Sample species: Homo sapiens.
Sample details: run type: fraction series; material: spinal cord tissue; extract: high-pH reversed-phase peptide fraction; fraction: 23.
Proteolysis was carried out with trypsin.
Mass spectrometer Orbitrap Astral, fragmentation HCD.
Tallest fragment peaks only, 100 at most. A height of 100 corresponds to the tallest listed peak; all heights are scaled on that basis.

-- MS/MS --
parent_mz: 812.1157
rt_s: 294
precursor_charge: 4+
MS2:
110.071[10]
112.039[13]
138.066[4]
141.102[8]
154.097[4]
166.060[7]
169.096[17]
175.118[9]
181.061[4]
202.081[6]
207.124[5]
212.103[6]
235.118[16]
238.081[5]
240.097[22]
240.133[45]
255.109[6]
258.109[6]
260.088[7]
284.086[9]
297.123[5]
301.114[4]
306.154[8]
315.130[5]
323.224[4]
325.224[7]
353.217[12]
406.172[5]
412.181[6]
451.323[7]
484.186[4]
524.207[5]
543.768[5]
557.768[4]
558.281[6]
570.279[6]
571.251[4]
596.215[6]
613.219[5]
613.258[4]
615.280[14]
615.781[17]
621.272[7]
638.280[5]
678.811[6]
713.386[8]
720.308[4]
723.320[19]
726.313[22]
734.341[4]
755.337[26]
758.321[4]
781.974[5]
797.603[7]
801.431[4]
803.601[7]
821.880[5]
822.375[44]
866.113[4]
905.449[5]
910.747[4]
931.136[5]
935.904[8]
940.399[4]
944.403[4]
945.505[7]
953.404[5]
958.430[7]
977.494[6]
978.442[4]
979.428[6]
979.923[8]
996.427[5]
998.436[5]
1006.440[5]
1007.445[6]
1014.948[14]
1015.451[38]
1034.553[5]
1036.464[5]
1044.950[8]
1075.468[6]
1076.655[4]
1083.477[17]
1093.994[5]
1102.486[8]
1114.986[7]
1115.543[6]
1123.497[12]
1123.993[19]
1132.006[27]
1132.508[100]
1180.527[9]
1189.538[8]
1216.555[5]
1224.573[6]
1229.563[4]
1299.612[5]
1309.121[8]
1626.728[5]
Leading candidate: (ac)-SQGDSNPAAIPHAAEDIQGDDRWMSQHNR
Confidence: 0.90
Close rivals: none
Calculated monoisotopic mass: 3244.4340 Da
Precursor mass error: -0.1 ppm
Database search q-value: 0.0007
Species: Homo sapiens
Neutral mass: 3244.434 Da
Order taken from the database: S1-Q2, D4-I10, A14-D16, I17-D20, W23-N28
Explained peaks:
immonium H 110.071
y1 175.118
b2-18 240.097
int PAA 240.133
b2 258.109
int GDS 260.088
b3-18 297.123
int QGD 301.114
int PHA 306.154
b3 315.130
int PAAI 353.217
y8^2 557.768
b6-18 613.219
y9^2 615.280
y9^2 13C 615.781
y6-17 755.337
y13^2 821.880
y7 958.430
y16^2 979.428
y16^2 13C 979.923
y17-17^2 1006.440
y17^2 1014.948
y18^2 1083.477
y19-17^2 1123.497
y19-17^2 13C 1123.993
y19^2 1132.006
y9 1229.563
y23-17^2 1299.612